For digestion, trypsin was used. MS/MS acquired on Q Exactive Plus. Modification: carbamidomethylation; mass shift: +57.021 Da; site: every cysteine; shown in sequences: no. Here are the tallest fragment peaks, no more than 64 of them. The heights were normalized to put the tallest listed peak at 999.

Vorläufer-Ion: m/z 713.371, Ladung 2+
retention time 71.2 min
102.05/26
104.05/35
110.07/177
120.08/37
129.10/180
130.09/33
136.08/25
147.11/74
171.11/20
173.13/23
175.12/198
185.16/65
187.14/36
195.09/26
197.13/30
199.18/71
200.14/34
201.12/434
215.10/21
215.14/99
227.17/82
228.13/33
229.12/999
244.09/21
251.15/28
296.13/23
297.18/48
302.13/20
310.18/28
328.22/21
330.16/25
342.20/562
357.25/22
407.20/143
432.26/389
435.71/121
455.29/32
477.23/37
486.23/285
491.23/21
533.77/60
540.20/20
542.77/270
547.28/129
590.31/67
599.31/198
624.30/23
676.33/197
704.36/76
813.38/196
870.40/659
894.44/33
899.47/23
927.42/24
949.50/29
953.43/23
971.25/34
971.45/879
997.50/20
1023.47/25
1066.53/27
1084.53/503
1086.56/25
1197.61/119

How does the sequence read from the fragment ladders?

The precursor, m/z 713.371 with charge state 2+, has neutral mass 1424.727 Da.

y ions in order from the C-terminus, measured from water plus a proton (19.018):
y1 175.12: +156.10 = R
y? 432.26: +257.14 = a gap consistent with E + K, or R + T
y? 547.28: +115.02 = D
y? 676.33: +129.05 = E
y? 813.38: +137.05 = H
y? 870.40: +57.02 = G
y? 971.45: +101.05 = T
y? 1084.53: +113.08 = L/I
y? 1197.61: +113.08 = L/I
Going from the last y ion to the whole peptide (MH+): 228.12 = a gap consistent with D + L/I, or E + V

For the b series, read from the N-terminus and start from a proton (1.007):
b2 229.12: +228.11 = a gap consistent with D + L/I, or E + V, or M + P
b3 342.20: +113.08 = L/I
b4 455.29: +113.09 = L/I

Putting the steps together: {228.11}LLTGHED{257.14}R. This is not a full sequence. L stands for leucine or isoleucine, which have the same mass.

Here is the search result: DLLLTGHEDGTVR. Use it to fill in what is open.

228.11 = DL (calculated 228.111)
257.14 = GTV (calculated 257.138)
Whole peptide: calculated 1424.726 Da, measured 1424.727.

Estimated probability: 99%
Identified fragments: immonium E at 102.05; immonium H at 110.07; y1 at 175.12; internal LT-CO at 187.14; internal GH at 195.09; internal LT-H2O at 197.13; internal LL-CO at 199.18; a2 at 201.12; internal LT at 215.14; internal LL at 227.17; b2 at 229.12; internal TGH at 296.13; internal LLT at 328.22; b3 at 342.20; y7 2+ at 407.20; y4 at 432.26; y8 2+ at 435.71; b4 at 455.29; y9-H2O 2+ at 477.23; y9 2+ at 486.23; y10-H2O 2+ at 533.77; y10 2+ at 542.77; y5 at 547.28; y11-H2O 2+ at 590.31; y11 2+ at 599.31; y6 at 676.33; prec-H2O 2+ at 704.36; y7 at 813.38; y8 at 870.40; y9-H2O at 953.43; y9 at 971.45; y10-H2O at 1066.53; y10 at 1084.53; y11 at 1197.61